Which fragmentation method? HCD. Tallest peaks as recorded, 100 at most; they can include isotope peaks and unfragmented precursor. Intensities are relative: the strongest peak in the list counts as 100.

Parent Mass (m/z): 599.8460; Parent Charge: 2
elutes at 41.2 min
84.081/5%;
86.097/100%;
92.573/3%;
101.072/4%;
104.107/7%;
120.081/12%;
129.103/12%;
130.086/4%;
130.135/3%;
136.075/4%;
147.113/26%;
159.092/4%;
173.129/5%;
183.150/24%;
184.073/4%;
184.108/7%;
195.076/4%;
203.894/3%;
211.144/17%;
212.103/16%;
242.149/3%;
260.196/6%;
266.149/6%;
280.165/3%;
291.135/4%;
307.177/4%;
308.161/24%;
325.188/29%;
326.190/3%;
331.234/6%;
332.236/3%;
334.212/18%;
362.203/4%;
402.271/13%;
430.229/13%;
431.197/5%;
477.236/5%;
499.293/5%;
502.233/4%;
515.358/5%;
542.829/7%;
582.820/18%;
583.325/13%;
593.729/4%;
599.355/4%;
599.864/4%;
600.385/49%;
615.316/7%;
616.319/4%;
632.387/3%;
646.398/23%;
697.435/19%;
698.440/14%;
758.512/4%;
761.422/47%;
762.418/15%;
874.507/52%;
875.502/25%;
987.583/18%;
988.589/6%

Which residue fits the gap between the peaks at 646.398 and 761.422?
Spacing 115.024 -> aspartate (D), residue mass 115.027.

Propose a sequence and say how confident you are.
NPILDMLAALK (confidence 99%)

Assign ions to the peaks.
ion	m/z
imm K-NH3	84.081
imm L/I	86.097
y1-H2O	129.103
y1-NH3	130.086
y1	147.113
int. PI-CO	183.150
a2	184.108
b2-NH3	195.076
int. PI	211.144
b2	212.103
y2	260.196
b3-H2O	307.177
b3-NH3	308.161
b3	325.188
b3 isotope	326.190
y3	331.234
y4	402.271
int. DMLA	431.197
y5	515.358
y10++	542.829
y6	646.398
y7	761.422
y8	874.507
y9	987.583
y9 isotope	988.589

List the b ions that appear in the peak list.
b2 and b3.

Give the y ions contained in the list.
y1, y2, y3, y4, y5, y6, y7, y8, y9 and y10.

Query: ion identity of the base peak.
The ion observed at m/z 86.097 is imm L/I. It represents the immonium ion of leucine or isoleucine.